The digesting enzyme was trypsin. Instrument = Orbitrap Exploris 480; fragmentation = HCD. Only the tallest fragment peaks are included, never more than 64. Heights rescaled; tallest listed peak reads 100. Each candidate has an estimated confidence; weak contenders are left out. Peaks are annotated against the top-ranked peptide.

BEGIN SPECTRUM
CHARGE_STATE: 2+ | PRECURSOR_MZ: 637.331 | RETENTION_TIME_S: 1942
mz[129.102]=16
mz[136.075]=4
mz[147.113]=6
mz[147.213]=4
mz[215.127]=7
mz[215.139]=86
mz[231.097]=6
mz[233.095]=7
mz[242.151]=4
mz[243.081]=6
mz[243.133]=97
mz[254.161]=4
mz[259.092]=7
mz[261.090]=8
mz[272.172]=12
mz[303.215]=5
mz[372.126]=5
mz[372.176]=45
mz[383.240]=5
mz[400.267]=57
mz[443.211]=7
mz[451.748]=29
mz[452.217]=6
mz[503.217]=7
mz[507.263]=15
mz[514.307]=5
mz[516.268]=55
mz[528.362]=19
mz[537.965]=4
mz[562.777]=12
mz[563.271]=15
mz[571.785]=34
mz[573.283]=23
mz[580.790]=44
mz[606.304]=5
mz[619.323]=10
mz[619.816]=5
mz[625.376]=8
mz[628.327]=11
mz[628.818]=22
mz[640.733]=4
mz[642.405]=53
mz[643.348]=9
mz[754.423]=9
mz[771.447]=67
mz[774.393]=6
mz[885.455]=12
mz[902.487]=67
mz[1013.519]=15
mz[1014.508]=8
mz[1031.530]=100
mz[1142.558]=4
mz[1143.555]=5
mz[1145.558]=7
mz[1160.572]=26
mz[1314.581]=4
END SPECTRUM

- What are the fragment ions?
  147.113: y1
303.215: y2
400.267: y3
528.362: y4
642.405: y5
771.447: y6
902.487: y7
451.748: y7^2
1031.530: y8
516.268: y8^2
1160.572: y9
580.790: y9^2
243.133: b2
372.176: b3
503.217: b4
129.102: y1-18
383.240: y3-17
625.376: y5-17
754.423: y6-17
885.455: y7-17
1013.519: y8-18
1014.508: y8-17
507.263: y8-18^2
1142.558: y9-18
1143.555: y9-17
571.785: y9-18^2
215.139: a2
628.327: parent-18^2
628.818: parent-17^2
231.097: internal EE-28
233.095: internal EM-28
243.081: internal EM-18
254.161: internal PR
259.092: internal EE
261.090: internal EM

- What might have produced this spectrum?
  LEEMENKPRK (99%)

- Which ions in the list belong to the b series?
  b2, b3 and b4.

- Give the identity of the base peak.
  m/z 1031.530 = y8; the last 8 residues (EMENKPRK), charge 1+.

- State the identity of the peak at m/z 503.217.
  The m/z 503.217 peak is b4, meaning the first 4 residues (LEEM), charge 1+.